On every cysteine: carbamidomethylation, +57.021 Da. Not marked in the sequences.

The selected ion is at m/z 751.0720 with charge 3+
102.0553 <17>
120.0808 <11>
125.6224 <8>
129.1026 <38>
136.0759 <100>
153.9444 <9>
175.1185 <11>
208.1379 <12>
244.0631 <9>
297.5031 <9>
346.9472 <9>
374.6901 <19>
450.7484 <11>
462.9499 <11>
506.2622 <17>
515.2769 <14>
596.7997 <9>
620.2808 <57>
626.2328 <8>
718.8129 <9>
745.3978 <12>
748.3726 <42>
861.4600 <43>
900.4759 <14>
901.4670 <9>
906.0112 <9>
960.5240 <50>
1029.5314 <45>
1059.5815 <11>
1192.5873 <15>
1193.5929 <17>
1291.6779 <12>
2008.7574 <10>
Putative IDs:
  QLRPLYEEYVVLKNEMAR (90%)
Formula: C101H163N27O29S
Matched intensity: 76%
Taxon: Homo sapiens
Measured neutral mass: 2250.194 Da
Matched peaks: 102.06 imm. E | 136.08 imm. Y | 175.12 y(1) | 374.69 y(6)^2+ | 450.75 b(7)^2+ | 506.26 b(8)-H2O^2+ | 515.28 b(8)^2+ | 596.80 b(9)^2+ | 620.28 y(5) | 745.40 p-NH3^3+ | 748.37 y(6) | 861.46 y(7) | 900.48 b(7) | 960.52 y(8) | 1029.53 b(8) | 1059.58 y(9) | 1192.59 b(9) | 1193.59 b(9) 13C | 1291.68 b(10)

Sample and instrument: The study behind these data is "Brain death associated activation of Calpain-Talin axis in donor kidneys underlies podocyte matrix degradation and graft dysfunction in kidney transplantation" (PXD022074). The sample material stems from Homo sapiens. Digestion: trypsin. Source instrument: Q Exactive HF.